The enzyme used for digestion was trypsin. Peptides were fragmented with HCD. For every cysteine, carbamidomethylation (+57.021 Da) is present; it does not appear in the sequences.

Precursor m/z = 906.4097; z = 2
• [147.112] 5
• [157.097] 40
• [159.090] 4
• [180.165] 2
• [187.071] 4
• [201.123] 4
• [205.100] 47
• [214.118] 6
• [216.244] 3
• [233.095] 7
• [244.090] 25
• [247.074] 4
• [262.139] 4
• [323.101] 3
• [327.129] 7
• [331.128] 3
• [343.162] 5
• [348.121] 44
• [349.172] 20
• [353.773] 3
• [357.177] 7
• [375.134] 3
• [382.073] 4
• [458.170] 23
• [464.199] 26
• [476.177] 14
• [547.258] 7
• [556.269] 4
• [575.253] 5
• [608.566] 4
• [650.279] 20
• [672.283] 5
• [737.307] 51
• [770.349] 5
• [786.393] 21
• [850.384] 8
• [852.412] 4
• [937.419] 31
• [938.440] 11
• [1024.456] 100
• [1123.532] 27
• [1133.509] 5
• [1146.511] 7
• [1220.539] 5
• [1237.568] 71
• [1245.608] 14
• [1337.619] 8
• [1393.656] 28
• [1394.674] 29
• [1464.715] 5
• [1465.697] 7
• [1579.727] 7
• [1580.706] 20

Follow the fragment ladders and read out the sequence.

Taking the precursor at m/z 906.4097 with its charge of 2+, we get a neutral mass of 1810.805 Da.

y series | from C-terminus | start H2O + H+ (19.018):
y1 147.112: +128.094 = K
y2 262.139: +115.027 = D
y3 349.172: +87.033 = S
y4 464.199: +115.027 = D
y5 650.279: +186.080 = W
y6 737.307: +87.028 = S
y7 850.384: +113.077 = L/I
y8 937.419: +87.035 = S
y9 1024.456: +87.037 = S
y10 1123.532: +99.076 = V
y11 1237.568: +114.036 = N
y 1393.656: +156.088 = perhaps R, or G + V (order unknown)
y 1579.727: +186.071 = perhaps W, or A + D, or E + G (order unknown)
MH+ exceeds the last y ion by 232.09, corresponding to perhaps M + T (order unknown)

The b ladder begins at 1.007 (a proton) and is read from the N-terminus:
b2 233.095: +232.088 = perhaps M + T (order unknown)
b3 348.121: +115.026 = D
b 476.177: +128.056 = perhaps Q, or A + G (order unknown)
b 575.253: +99.076 = V

b 348.121 plus y 1393.656 differs from the neutral mass plus two protons by 71.04 = A
b 476.177 plus y 1393.656 differs from the neutral mass plus two protons by 57.01 = G

Combined: [232.088 Da]DAGVNVSSLSWDSDK. These steps give only the mass of each gap. Any L could be I.

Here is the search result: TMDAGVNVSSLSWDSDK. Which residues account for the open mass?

232.088 Da is TM, whose residues add up to 232.088.
Peptide mass: 1810.804 Da (calculated).

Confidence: 0.99
Labelled peaks: 147.112 (y1), 157.097 (GV internal), 159.090 (imm(W)), 187.071 (DA internal), 201.123 (SL internal), 205.100 (a2), 214.118 (VN internal), 233.095 (b2), 244.090 (DAG internal), 247.074 (MD internal), 262.139 (y2), 343.162 (DAGV internal), 348.121 (b3), 349.172 (y3), 375.134 (MDAG internal), 458.170 (b5-H2O), 464.199 (y4), 476.177 (b5), 575.253 (b6), 650.279 (y5), 737.307 (y6), 770.349 (b8-H2O), 850.384 (y7), 937.419 (y8), 1024.456 (y9), 1123.532 (y10), 1220.539 (y11-NH3), 1237.568 (y11), 1393.656 (y13), 1464.715 (y14), 1579.727 (y15)